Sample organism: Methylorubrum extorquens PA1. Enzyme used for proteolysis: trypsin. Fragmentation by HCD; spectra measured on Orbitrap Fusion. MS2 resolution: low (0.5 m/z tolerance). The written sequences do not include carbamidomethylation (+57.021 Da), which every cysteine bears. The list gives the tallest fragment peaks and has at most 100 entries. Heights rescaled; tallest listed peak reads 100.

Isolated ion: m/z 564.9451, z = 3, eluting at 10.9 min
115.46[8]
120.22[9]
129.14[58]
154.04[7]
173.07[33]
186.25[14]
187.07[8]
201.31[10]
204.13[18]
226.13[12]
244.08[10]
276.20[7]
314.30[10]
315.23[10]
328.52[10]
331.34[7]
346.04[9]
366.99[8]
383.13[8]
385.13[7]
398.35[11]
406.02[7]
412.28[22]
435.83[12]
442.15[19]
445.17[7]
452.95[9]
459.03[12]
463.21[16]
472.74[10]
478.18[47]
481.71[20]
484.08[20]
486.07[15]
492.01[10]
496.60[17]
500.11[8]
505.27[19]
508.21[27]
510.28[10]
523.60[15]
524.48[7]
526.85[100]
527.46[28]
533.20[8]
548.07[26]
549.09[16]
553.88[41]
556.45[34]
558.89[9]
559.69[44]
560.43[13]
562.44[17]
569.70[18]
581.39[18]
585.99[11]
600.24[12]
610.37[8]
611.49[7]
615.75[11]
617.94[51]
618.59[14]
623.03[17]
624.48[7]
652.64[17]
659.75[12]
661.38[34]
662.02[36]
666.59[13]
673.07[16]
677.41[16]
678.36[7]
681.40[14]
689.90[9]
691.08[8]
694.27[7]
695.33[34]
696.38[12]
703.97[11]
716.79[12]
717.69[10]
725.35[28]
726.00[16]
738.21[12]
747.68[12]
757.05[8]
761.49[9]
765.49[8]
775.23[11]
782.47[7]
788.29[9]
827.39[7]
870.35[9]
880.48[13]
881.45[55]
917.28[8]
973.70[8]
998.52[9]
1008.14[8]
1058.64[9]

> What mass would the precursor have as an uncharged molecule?
Using (m/z − 1.00728) × 3, the mass is 1691.813 Da.

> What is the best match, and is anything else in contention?
#1 DGAKSPEQGKFSEQGK (99%)

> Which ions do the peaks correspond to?
120.22 -> immonium F; 129.14 -> y1-H2O+; 173.07 -> b2+; 204.13 -> y2+; 226.13 -> b3-H2O+; 244.08 -> b3+; 398.35 -> b8-H2O++; 435.83 -> b9++; 442.15 -> b5-NH3+; 526.85 -> y15+++; 556.45 -> b6+; 617.94 -> y11++; 661.38 -> y12++; 681.40 -> b13++; 695.33 -> y6+; 696.38 -> y6+ isotope; 725.35 -> y13++; 870.35 -> b9+; 880.48 -> y8+; 998.52 -> b10+

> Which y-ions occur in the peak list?
y2, y6, y8, y11, y12, y13 and y15.

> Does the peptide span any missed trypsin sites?
The peptide has 2, after K4 and K10.